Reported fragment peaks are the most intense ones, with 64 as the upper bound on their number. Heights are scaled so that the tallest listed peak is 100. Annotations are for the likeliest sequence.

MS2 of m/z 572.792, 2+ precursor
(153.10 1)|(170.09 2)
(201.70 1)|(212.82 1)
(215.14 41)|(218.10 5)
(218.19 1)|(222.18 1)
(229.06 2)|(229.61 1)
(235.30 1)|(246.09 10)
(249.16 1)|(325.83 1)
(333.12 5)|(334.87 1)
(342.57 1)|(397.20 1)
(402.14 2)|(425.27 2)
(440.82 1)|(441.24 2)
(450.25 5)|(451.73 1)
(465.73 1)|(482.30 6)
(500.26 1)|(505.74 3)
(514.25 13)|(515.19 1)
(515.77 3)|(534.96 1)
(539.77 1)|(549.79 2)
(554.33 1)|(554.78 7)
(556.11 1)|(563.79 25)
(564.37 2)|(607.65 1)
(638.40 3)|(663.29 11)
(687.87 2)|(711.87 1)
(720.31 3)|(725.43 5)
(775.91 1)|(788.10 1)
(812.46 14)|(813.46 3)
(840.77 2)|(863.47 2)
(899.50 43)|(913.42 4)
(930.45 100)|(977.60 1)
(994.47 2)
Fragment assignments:
mz,ion
215.14,y_2+ +PV
425.27,y_4+ +PL
482.30,y_5+ +G
638.40,y_6+ +R
725.43,y_7+ +S
812.46,y_8+ +S
899.50,y_9+ +S
450.25,y_9++
515.77,y_10++ +M
246.09,b_2+ +NM
333.12,b_3+ +S
663.29,b_6+ +SSR
720.31,b_7+ +G
930.45,b_9+ +PL
465.73,b_9++
514.25,b_10++ +P
229.06,b_2-NH3+
402.14,b_4-H2O+
913.42,b_9-NH3+
505.74,b_10-NH3++
218.10,a_2+
563.79,precursor-H2O++
Rank 1: NMSSSRGPLPV, near certain, 99%
Calculated monoisotopic mass: 1143.5706 Da
Share of listed intensity explained: 85%
Observed mass: 1143.569 Da
Order not fixed by the main ion series: P8-L9

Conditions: The material is from Homo sapiens. Note that the peptides were measured with no protease digestion. Fragmentation: CID.